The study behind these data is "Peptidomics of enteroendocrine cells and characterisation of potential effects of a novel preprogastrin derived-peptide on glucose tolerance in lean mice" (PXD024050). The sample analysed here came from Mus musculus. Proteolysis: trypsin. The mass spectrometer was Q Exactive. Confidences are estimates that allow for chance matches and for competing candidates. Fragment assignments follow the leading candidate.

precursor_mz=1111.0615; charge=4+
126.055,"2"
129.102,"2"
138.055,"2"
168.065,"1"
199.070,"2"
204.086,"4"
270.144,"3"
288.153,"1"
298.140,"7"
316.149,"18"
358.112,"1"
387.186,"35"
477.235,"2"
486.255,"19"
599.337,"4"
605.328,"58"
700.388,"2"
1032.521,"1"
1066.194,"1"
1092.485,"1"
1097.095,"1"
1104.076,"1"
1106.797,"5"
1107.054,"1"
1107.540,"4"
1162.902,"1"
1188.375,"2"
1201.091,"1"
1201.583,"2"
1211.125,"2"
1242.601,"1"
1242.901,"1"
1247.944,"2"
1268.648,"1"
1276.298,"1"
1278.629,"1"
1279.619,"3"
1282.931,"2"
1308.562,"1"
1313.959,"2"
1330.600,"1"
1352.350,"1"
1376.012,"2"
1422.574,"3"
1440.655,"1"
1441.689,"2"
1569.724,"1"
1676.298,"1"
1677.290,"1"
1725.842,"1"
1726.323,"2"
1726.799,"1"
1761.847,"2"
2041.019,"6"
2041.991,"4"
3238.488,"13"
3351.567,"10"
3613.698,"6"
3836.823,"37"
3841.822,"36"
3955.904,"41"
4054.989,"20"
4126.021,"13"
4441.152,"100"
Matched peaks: {"y5": 605.328, "y9": 1092.485, "y11 +SE": 1308.562, "y12 +N": 1422.574, "y21(2+)": 1201.091, "y33(3+)": 1247.944, "y35 +LT": 3955.904, "y36 +V": 4054.989, "y36(3+)": 1352.350, "y37 +A": 4126.021, "y37(3+)": 1376.012, "b3 +(+42.01)-SSV": 316.149, "b4 +A": 387.186, "b5 +V": 486.255, "b6 +L": 599.337, "b7 +T": 700.388, "b19": 2041.019, "b35": 3836.823, "b35(3+)": 1279.619, "y1-H2O": 129.102, "b2-H2O": 199.070, "b3-H2O": 298.140, "a3": 288.153, "precursor-NH3(4+)": 1106.797, "precursor-NH3(4+) M+1": 1107.054, "y21(2+) M+1": 1201.583}
Proposed peptides:
* (+42.01)-SSVAVLTQESFAEHRSGLVPQQIKVATLNSEEENDPPTYK [0.90]
Mods: acetylation on the N-terminus; Precursor error: +1.9 ppm; Matched intensity: 57%; Protein match: Vigilin (Hdlbp, Q8VDJ3); Location: 2-41; Taxon: Mus musculus; Measured neutral mass: 4440.217 Da; Residues whose order the peaks leave open: S1-V3, Q8-V19, P20-L28, S30-E31, E32-D35, P36-K40